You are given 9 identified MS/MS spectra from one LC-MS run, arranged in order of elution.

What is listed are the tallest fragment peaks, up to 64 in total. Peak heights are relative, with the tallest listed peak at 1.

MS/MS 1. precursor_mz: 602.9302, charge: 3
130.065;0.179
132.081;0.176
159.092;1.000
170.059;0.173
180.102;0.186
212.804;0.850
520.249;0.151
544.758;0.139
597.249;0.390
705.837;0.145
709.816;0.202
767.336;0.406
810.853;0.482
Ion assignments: 520.249 is y6 | 544.758 is y11^2+ | 709.816 is y14^2+ | 767.336 is y15^2+ | 810.853 is y16^2+ | 597.249 is p-NH3^3+ | 159.092 is Imm-W
Plausible peptides:
1. WSDNTDRHSSTGSGGSR 0.90
Formula: C70H107N27O30
Precursor mass error: +0.6 ppm
Explained intensity: 62%
From protein: B30.2/SPRY domain-containing protein (DPMN_094977, A0A9D4R3C2)
Order not shown by the fragments: N4-D6, R7-T11, G12-R17

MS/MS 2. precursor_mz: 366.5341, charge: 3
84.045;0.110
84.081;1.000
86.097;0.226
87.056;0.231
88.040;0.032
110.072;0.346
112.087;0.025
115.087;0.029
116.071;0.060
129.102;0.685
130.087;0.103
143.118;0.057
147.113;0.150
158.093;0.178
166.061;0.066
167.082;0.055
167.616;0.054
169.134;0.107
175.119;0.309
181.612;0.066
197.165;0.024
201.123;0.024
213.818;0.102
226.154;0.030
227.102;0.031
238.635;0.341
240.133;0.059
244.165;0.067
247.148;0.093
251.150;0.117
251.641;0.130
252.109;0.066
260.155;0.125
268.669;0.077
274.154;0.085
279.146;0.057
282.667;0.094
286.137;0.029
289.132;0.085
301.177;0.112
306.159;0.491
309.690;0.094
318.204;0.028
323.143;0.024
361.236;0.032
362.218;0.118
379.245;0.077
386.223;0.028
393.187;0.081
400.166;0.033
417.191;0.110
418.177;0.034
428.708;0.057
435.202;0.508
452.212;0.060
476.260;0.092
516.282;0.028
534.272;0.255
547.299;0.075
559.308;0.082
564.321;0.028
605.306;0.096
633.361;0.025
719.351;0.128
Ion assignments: 175.119 is y1 | 306.159 is y2 | 435.202 is y3 | 534.272 is y4 | 605.306 is y5 | 719.351 is y6 | 428.708 is y7^2+ | 379.245 is b3 | 247.148 is b4^2+ | 564.321 is b5 | 282.667 is b5^2+ | 158.093 is y1-NH3 | 289.132 is y2-NH3 | 417.191 is y3-H2O | 418.177 is y3-NH3 | 361.236 is b3-H2O | 362.218 is b3-NH3 | 181.612 is b3-NH3^2+ | 476.260 is b4-NH3 | 238.635 is b4-NH3^2+ | 547.299 is b5-NH3 | 274.154 is b5-NH3^2+ | 251.150 is int(IH) | 252.109 is int(HN) | 84.045 is Imm-E-H2O | 84.081 is Imm-K-NH3 | 86.097 is Imm-L/I | 87.056 is Imm-N | 110.072 is Imm-H | 112.087 is Imm-R-NH3
Plausible peptides:
1. KIHNAVEMR 0.99
Formula: C46H80N16O13S
Precursor mass error: -0.6 ppm
Explained intensity: 67%
From protein: Uncharacterized protein (DPMN_114026, A0A9D4KJ51)
Order not shown by the fragments: K1-I2

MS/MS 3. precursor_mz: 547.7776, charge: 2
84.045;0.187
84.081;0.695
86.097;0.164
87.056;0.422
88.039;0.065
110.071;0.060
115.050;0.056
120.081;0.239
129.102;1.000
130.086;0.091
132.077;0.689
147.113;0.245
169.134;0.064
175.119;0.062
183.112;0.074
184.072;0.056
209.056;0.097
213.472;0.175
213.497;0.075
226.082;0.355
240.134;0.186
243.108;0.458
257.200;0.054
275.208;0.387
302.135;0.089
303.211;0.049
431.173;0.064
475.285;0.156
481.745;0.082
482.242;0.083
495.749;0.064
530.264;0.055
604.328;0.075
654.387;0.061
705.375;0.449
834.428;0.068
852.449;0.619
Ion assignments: 147.113 is y1 | 275.208 is y2 | 475.285 is y4 | 604.328 is y5 | 705.375 is y6 | 852.449 is y7 | 243.108 is b2 | 129.102 is y1-H2O | 130.086 is y1-NH3 | 834.428 is y7-H2O | 481.745 is y8-H2O^2+ | 482.242 is y8-NH3^2+ | 226.082 is b2-NH3 | 87.056 is a1 | 302.135 is int(TEA) | 84.045 is Imm-E-H2O | 84.081 is Imm-K-NH3 | 120.081 is Imm-F
Plausible peptides:
1. NQFTEAEKK 0.99
Formula: C47H75N13O17
Precursor mass error: +0.2 ppm
Explained intensity: 72%
From protein: Glucosidase 2 subunit beta (DPMN_056755, A0A9D4CV50)
Order not shown by the fragments: N1-Q2, A6-E7

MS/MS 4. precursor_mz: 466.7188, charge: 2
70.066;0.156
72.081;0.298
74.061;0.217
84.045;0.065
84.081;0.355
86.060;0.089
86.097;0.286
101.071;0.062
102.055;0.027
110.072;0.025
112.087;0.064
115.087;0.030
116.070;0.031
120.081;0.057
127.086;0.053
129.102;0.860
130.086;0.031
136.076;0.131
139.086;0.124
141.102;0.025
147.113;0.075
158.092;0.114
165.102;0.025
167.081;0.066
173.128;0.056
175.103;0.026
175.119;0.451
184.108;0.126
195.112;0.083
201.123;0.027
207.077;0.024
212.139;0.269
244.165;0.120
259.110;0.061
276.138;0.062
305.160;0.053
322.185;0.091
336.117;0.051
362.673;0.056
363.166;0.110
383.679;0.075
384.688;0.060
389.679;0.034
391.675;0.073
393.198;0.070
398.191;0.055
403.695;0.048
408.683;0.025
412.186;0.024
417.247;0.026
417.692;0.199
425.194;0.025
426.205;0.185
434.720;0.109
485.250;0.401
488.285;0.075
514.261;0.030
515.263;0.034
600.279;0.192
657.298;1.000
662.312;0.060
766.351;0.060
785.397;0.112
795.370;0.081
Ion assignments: 175.119 is y1 | 322.185 is y2 | 485.250 is y3 | 600.279 is y4 | 657.298 is y5 | 785.397 is y6 | 393.198 is y6^2+ | 276.138 is b2 | 158.092 is y1-NH3 | 384.688 is y6-NH3^2+ | 212.139 is b2-CH4SO | 259.110 is b2-NH3 | 305.160 is a3 | 434.720 is p-CH4SO^2+ | 336.117 is int(GDY) | 84.081 is Imm-K-NH3 | 112.087 is Imm-R-NH3 | 120.081 is Imm-F | 136.076 is Imm-Y
Plausible peptides:
1. M(+15.99)KGDYFR 0.99
Formula: C41H61N11O12S
Precursor mass error: +0.9 ppm
Explained intensity: 46%
From protein: 14-3-3 domain-containing protein (DPMN_189858, A0A9D4IB75)
Order not shown by the fragments: none

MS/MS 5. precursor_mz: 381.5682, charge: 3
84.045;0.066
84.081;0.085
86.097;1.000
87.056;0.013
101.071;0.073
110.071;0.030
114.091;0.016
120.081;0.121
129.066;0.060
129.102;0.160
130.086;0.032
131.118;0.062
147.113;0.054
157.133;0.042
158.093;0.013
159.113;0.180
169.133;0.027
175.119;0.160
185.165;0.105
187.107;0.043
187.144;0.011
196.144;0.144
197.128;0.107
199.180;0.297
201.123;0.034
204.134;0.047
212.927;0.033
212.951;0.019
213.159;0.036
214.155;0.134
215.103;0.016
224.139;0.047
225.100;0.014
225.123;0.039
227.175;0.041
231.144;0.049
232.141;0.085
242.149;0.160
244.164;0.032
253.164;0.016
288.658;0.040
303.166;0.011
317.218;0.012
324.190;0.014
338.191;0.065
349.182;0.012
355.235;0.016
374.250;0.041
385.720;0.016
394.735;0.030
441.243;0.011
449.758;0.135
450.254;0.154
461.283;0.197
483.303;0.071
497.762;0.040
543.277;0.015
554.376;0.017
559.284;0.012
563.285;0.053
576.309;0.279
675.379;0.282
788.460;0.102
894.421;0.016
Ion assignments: 175.119 is y1 | 374.250 is y3 | 461.283 is y4 | 231.144 is y4^2+ | 576.309 is y5 | 288.658 is y5^2+ | 675.379 is y6 | 338.191 is y6^2+ | 788.460 is y7 | 394.735 is y7^2+ | 227.175 is b2 | 355.235 is b3 | 158.093 is y1-NH3 | 559.284 is y5-NH3 | 449.758 is y8-H2O^2+ | 450.254 is y8-NH3^2+ | 199.180 is a2 | 185.165 is int(IV-CO) | 187.107 is int(VD-CO) | 213.159 is int(IV) | 214.155 is int(LQ-CO) | 215.103 is int(VD) | 242.149 is int(LQ) | 84.045 is Imm-Q-NH3 | 84.081 is Imm-K-NH3 | 86.097 is Imm-L/I | 101.071 is Imm-Q
Plausible peptides:
1. LLQIVDSAKR 0.99
Formula: C50H91N15O15
Precursor mass error: +0.8 ppm
Explained intensity: 68%
From protein: Beta-hexosaminidase (DPMN_038219, A0A9D4MGN2)
Order not shown by the fragments: A8-K9

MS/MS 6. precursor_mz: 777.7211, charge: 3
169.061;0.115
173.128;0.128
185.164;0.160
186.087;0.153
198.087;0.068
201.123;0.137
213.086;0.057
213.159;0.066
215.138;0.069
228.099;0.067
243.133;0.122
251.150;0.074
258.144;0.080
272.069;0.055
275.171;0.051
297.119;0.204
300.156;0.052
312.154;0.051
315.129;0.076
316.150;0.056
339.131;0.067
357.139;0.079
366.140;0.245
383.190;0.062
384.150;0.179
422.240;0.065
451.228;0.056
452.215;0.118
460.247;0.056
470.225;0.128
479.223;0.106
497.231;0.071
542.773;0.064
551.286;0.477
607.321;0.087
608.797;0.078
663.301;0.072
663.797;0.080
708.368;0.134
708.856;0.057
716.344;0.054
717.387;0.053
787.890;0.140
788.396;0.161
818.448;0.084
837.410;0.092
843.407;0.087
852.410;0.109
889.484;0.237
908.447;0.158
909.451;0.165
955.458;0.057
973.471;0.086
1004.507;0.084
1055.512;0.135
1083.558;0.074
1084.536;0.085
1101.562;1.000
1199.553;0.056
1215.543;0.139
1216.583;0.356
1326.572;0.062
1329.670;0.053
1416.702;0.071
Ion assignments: 275.171 is y2 | 460.247 is y4 | 818.448 is y7 | 889.484 is y8 | 1004.507 is y9 | 1101.562 is y10 | 551.286 is y10^2+ | 1216.583 is y11 | 608.797 is y11^2+ | 1329.670 is y12 | 1416.702 is y13 | 708.856 is y13^2+ | 787.890 is y15^2+ | 852.410 is y16^2+ | 315.129 is b3 | 258.144 is y2-NH3 | 1083.558 is y10-H2O | 1084.536 is y10-NH3 | 542.773 is y10-NH3^2+ | 1199.553 is y11-NH3 | 843.407 is y16-H2O^2+ | 169.061 is b2-H2O | 297.119 is b3-H2O | 384.150 is b4-H2O | 497.231 is b5-H2O | 173.128 is int(SL-CO) | 186.087 is int(GQ) | 201.123 is int(SL) | 213.086 is int(DP) | 215.138 is int(LE-CO) | 243.133 is int(LE) | 300.156 is int(LEG) | 316.150 is int(SID) | 788.396 is y15^2+ M+1
Plausible peptides:
1. EGQSLLEGTSIDPDATTRGQQK 0.99
Formula: C95H159N29O39
Precursor mass error: +2.8 ppm
Explained intensity: 63%
From protein: Uncharacterized protein (DPMN_130614, A0A9D4HBB2)
Order not shown by the fragments: E1-Q3, S4-L6, G8-T9, T16-R18, G19-Q20, Q21-K22

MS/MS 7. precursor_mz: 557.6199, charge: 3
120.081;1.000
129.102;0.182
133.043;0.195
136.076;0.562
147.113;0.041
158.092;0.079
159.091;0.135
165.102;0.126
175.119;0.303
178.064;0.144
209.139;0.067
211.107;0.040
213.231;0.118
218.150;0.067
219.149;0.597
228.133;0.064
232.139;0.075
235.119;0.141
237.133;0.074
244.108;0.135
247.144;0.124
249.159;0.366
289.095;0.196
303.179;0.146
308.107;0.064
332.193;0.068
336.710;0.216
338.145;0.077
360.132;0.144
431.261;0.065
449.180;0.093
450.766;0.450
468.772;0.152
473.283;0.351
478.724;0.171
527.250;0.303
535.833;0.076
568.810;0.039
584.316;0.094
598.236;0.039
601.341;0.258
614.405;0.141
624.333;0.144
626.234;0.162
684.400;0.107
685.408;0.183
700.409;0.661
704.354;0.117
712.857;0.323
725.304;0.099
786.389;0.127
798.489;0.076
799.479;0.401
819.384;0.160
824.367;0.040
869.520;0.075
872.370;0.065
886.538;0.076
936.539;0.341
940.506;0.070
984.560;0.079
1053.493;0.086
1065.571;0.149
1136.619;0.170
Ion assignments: 175.119 is y1 | 232.139 is y2 | 303.179 is y3 | 473.283 is y5 | 601.341 is y6 | 700.409 is y7 | 799.479 is y8 | 936.539 is y9 | 468.772 is y9^2+ | 1065.571 is y10 | 1136.619 is y11 | 568.810 is y11^2+ | 712.857 is y13^2+ | 786.389 is y14^2+ | 247.144 is b2 | 872.370 is b7 | 158.092 is y1-NH3 | 584.316 is y6-NH3 | 624.333 is y12-NH3^2+ | 1053.493 is b9-NH3 | 527.250 is b9-NH3^2+ | 219.149 is a2 | 209.139 is int(HV-CO) | 228.133 is int(VQ) | 237.133 is int(HV) | 289.095 is int(C(+57.02)Q) | 308.107 is int(FC(+57.02)) | 338.145 is int(AEH) | 360.132 is int(C(+57.02)QA) | 120.081 is Imm-F | 133.043 is Imm-C(cam)
Plausible peptides:
1. VFC(+57.02)QAEHVVQGIAGR 0.99
Formula: C72H115N23O21S
Precursor mass error: +1.2 ppm
Explained intensity: 60%
From protein: Alpha-2-macroglobulin domain-containing protein (DPMN_187017, A0A9D4DPQ8)
Order not shown by the fragments: C3-Q4, G11-I12

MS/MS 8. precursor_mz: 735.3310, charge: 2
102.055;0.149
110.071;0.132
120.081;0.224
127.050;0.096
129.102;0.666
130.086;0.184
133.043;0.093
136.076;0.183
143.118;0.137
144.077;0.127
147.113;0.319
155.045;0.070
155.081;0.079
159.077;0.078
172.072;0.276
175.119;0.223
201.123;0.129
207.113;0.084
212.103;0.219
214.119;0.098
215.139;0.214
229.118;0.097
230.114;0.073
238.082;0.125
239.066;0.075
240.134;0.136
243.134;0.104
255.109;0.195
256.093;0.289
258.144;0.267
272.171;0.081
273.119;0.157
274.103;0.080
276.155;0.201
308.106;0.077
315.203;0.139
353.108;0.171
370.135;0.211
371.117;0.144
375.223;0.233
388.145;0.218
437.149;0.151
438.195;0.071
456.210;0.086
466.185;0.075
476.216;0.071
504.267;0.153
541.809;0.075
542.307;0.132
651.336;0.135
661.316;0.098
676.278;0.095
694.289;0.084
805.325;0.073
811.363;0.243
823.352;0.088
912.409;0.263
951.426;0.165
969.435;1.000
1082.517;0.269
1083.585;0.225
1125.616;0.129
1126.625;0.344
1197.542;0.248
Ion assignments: 147.113 is y1 | 276.155 is y2 | 375.223 is y3 | 504.267 is y4 | 651.336 is y5 | 811.363 is y6 | 912.409 is y7 | 969.435 is y8 | 1082.517 is y9 | 1197.542 is y10 | 172.072 is b2 | 273.119 is b3 | 388.145 is b4 | 129.102 is y1-H2O | 130.086 is y1-NH3 | 258.144 is y2-H2O | 951.426 is y8-H2O | 476.216 is y8-H2O^2+ | 155.045 is b2-NH3 | 255.109 is b3-H2O | 256.093 is b3-NH3 | 370.135 is b4-H2O | 371.117 is b4-NH3 | 144.077 is a2 | 159.077 is int(GT) | 201.123 is int(DL-CO) | 229.118 is int(DL) | 274.103 is int(GTD) | 308.106 is int(C(+57.02)F) | 437.149 is int(C(+57.02)FE) | 102.055 is Imm-E | 120.081 is Imm-F | 133.043 is Imm-C(cam)
Plausible peptides:
1. NGTDLGTC(+57.02)FEVEK 0.99
Formula: C61H96N16O24S
Precursor mass error: -2.0 ppm
Explained intensity: 65%
From protein: B30.2/SPRY domain-containing protein (DPMN_094977, A0A9D4R3C2)
Order not shown by the fragments: N1-G2

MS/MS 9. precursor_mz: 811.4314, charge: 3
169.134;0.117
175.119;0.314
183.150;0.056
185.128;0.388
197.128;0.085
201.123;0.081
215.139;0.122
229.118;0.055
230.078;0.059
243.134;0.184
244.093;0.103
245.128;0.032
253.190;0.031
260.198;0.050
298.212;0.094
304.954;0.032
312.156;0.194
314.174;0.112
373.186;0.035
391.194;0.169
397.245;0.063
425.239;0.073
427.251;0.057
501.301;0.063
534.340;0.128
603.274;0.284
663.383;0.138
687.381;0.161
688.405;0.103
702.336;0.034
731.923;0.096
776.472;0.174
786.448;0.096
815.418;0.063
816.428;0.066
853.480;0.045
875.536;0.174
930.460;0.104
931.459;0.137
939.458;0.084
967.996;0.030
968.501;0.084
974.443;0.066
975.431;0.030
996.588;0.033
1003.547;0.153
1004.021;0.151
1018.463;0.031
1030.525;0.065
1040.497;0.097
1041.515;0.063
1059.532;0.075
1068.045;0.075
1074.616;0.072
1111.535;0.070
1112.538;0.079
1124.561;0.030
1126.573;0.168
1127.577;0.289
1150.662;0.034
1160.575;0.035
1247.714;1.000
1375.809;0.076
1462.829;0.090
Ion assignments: 175.119 is y1 | 534.340 is y4 | 663.383 is y5 | 776.472 is y6 | 875.536 is y7 | 1150.662 is y9 | 1247.714 is y10 | 1375.809 is y11 | 688.405 is y11^2+ | 1462.829 is y12 | 731.923 is y12^2+ | 967.996 is y16^2+ | 1068.045 is y18^2+ | 185.128 is b2 | 298.212 is b3 | 427.251 is b4 | 1059.532 is y18-NH3^2+ | 215.139 is int(LE-CO) | 230.078 is int(ND) | 243.134 is int(LE) | 244.093 is int(NE) | 245.128 is int(PF) | 373.186 is int(PFQ)
Plausible peptides:
1. LALEANDNESKPFQVLEFLVR 0.99
Formula: C110H174N28O34
Precursor mass error: -1.0 ppm
Explained intensity: 49%
From protein: GB1/RHD3-type G domain-containing protein (DPMN_096075, A0A9D4L928)
Order not shown by the fragments: L1-A2, N6-E9, F13-Q14, F18-V20

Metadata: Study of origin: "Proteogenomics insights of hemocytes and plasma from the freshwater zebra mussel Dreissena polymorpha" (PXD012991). The origin of the sample is Dreissena polymorpha. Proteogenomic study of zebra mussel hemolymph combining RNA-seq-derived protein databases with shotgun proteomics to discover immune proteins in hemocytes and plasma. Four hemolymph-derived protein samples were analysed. Proteins were cut into peptides with trypsin. The experiment used Q Exactive as its mass spectrometer.